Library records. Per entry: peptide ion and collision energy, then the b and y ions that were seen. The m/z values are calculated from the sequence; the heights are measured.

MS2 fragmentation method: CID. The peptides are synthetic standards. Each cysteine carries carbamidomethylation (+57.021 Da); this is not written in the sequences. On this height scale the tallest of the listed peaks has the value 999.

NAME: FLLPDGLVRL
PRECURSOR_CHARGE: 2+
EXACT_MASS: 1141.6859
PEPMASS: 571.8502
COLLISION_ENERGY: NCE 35
mz                    relative abundance    label
-----------------------------------------------------------------
261.160               439                   b2+
279.192               3                     y5++
288.203               24                    y2+
336.706               3                     y6++
374.244               313                   b3+
385.232               211                   y7++
387.271               17                    y3+
441.774               430                   y8++
471.297               24                    b4+
498.316               30                    y9++
500.355               26                    y4+
506.303               224                   b9++
557.377               75                    y5+
586.324               11                    b5+
643.345               8                     b6+
672.404               18                    y6+
756.429               14                    b7+
769.457               999                   y7+
855.497               18                    b8+
882.541               148                   y8+
995.625               4                     y9+
1011.599              20                    b9+
$$$$

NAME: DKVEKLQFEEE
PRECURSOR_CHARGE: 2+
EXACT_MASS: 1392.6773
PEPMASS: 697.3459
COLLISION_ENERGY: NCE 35
mz                    relative abundance    label
-----------------------------------------------------------------
244.129               158                   b2+
277.103               283                   y2+
300.671               1                     b5++
343.198               278                   b3+
357.213               44                    b6++
406.146               233                   y3+
421.243               13                    b7++
461.729               2                     y7++
472.240               328                   b4+
494.777               47                    b8++
526.251               4                     y8++
553.214               466                   y4+
559.298               132                   b9++
575.785               17                    y9++
600.335               376                   b5+
623.819               655                   b10++
639.832               990                   y10++
681.273               303                   y5+
713.419               470                   b6+
794.357               251                   y6+
841.478               922                   b7+
922.452               531                   y7+
988.546               540                   b8+
1051.494              925                   y8+
1117.589              810                   b9+
1150.563              999                   y9+
1246.631              81                    b10+
1278.658              1                     y10+
$$$$

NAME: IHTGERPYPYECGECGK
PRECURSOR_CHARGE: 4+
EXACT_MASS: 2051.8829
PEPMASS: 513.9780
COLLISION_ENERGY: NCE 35
mz                    relative abundance    label
-----------------------------------------------------------------
147.113               4                     y1+
182.586               4                     y3++
204.134               13                    y2+
205.113               1                     b4++
247.107               10                    y4++
251.150               18                    b2+
269.635               6                     b5++
275.618               55                    y5++
318.831               18                    b8+++
347.685               23                    b6++
351.182               32                    b9+++
352.198               6                     b3+
355.633               519                   y6++
364.165               83                    y3+
396.212               166                   b7++
405.537               94                    b10+++
409.219               10                    b4+
420.155               118                   y7++
448.551               853                   b11+++
477.743               315                   b8++
493.208               194                   y4+
501.686               834                   y8++
501.894               834                   b12+++
526.270               364                   b9++
538.262               8                     b5+
550.213               790                   y9++
550.229               790                   y5+
563.916               95                    b14+++
601.587               51                    y15+++
607.801               934                   b10++
617.259               67                    b15+++
636.266               24                    b16+++
647.274               59                    y16+++
672.323               999                   b11++
694.363               16                    b6+
710.260               514                   y6+
752.338               122                   b12++
758.321               5                     y12++
780.849               34                    b13++
791.416               5                     b7+
839.302               63                    y7+
845.370               11                    b14++
851.353               1                     y14++
925.385               1                     b15++
953.896               1                     b16++
954.479               8                     b8+
1002.366              1                     y8+
$$$$

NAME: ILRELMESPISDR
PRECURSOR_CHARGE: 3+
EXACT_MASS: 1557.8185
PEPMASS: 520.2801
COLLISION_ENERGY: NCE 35
mz                    relative abundance    label
-----------------------------------------------------------------
175.119               38                    y1+
189.093               1                     y3++
227.175               25                    b2+
245.635               13                    y4++
290.146               28                    y2+
294.161               999                   y5++
313.205               22                    b5++
337.677               526                   y6++
377.178               310                   y3+
383.277               31                    b3+
402.198               68                    y7++
443.247               260                   b7++
467.719               43                    y8++
486.763               864                   b8++
490.262               236                   y4+
512.319               65                    b4+
535.289               70                    b9++
587.315               953                   y5+
591.831               90                    b10++
625.403               81                    b5+
635.347               22                    b11++
666.832               140                   y11++
674.347               260                   y6+
692.861               22                    b12++
723.375               37                    y12++
756.444               153                   b6+
803.389               123                   y7+
885.486               238                   b7+
934.430               14                    y8+
972.518               352                   b8+
1047.514              1                     y9+
1069.571              1                     b9+
$$$$

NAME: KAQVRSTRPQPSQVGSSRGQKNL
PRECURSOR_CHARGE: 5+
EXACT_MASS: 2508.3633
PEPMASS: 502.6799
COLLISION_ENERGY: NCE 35
mz                    relative abundance    label
-----------------------------------------------------------------
195.127               1                     b5+++
200.139               12                    b2+
214.137               1                     b4++
239.145               1                     y6+++
246.145               53                    y2+
268.156               1                     y7+++
280.164               1                     y5++
292.187               3                     b5++
297.167               1                     y8+++
335.703               2                     b6++
342.205               4                     b9+++
349.196               4                     y10+++
358.214               8                     y6++
374.240               15                    y3+
384.891               7                     b10+++
417.242               11                    b11+++
427.266               1                     b4+
445.246               10                    y8++
446.253               35                    b12+++
453.244               21                    y13+++
464.278               25                    b8++
488.939               195                   b13+++
495.930               999                   y14+++
512.804               6                     b9++
521.962               32                    b14+++
523.291               71                    y10++
528.281               11                    y15+++
540.969               22                    b15+++
559.320               67                    y5+
569.980               26                    b16+++
580.315               13                    y16+++
583.367               28                    b5+
587.320               135                   y11++
598.990               53                    b17+++
613.998               22                    y17+++
630.836               13                    y12++
643.008               27                    y18+++
668.876               24                    b12++
670.399               24                    b6+
679.363               12                    y13++
695.042               1                     y19+++
712.718               165                   b20+++
715.421               7                     y6+
732.905               54                    b13++
755.416               31                    b21+++
770.751               1                     y21+++
771.447               1                     b7+
782.439               14                    b14++
791.918               6                     y15++
793.430               1                     b22+++
794.430               1                     y22+++
802.453               19                    y7+
810.950               2                     b15++
854.466               2                     b16++
869.969               1                     y16++
889.485               1                     y8+
946.506               8                     y9+
1045.575              2                     y10+
1155.623              1                     y21++
1173.633              1                     y11+
1357.718              1                     y13+
$$$$

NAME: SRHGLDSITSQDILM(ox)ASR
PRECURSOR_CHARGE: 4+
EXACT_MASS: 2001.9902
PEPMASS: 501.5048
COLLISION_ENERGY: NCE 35
mz                    relative abundance    label
-----------------------------------------------------------------
167.098               3                     y3++
175.119               24                    y1+
184.440               2                     b5+++
191.103               4                     b3++
240.615               28                    y4++
244.140               23                    b2+
262.151               63                    y2+
276.156               11                    b5++
289.487               6                     b8+++
297.157               159                   y5++
323.170               23                    b9+++
333.188               135                   y3+
352.181               12                    b10+++
353.699               75                    y6++
377.186               8                     b7++
381.199               15                    b3+
394.867               27                    b11+++
411.213               32                    y7++
433.209               213                   b12+++
433.728               213                   b8++
438.221               12                    b4+
470.904               298                   b13+++
475.242               52                    y8++
480.223               419                   y4+
484.251               156                   b9++
508.599               60                    b14+++
518.758               39                    y9++
527.767               46                    b10++
551.305               70                    b5+
557.610               174                   b15+++
569.282               48                    y10++
581.289               118                   b16+++
587.293               28                    y16+++
591.797               181                   b11++
593.308               604                   y5+
610.300               74                    b17+++
639.327               16                    y17+++
649.310               999                   b12++
666.332               26                    b6+
669.340               12                    y12++
705.852               707                   b13++
706.392               707                   y6+
753.364               26                    b7+
762.394               65                    b14++
783.396               2                     y14++
821.419               49                    y7+
835.912               24                    b15++
866.448               5                     b8+
871.431               10                    b16++
880.436               1                     y16++
949.477               1                     y8+
967.496               2                     b9+
1054.528              1                     b10+
1137.557              1                     y10+
$$$$

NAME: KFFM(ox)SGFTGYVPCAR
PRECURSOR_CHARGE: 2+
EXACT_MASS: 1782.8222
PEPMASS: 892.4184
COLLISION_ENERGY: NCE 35
mz                    relative abundance    label
-----------------------------------------------------------------
276.171               17                    b2+
406.187               23                    y3+
423.239               23                    b3+
431.202               4                     b7++
462.224               3                     y8++
503.239               999                   y4+
510.236               12                    b9++
564.269               2                     y10++
570.274               13                    b4+
602.308               254                   y5+
641.302               15                    b11++
657.307               30                    b5+
681.302               10                    y12++
689.829               7                     b12++
714.328               31                    b6+
754.837               40                    y13++
765.371               103                   y6+
805.363               36                    b14++
822.393               327                   y7+
828.371               244                   y14++
861.396               724                   b7+
923.440               334                   y8+
962.444               78                    b8+
1019.466              28                    b9+
1070.509              117                   y9+
1127.530              208                   y10+
1182.529              126                   b10+
1214.562              226                   y11+
1281.597              469                   b11+
1361.598              68                    y12+
1378.650              13                    b12+
1508.666              88                    y13+
1538.681              13                    b13+
1609.718              28                    b14+
1655.734              53                    y14+
$$$$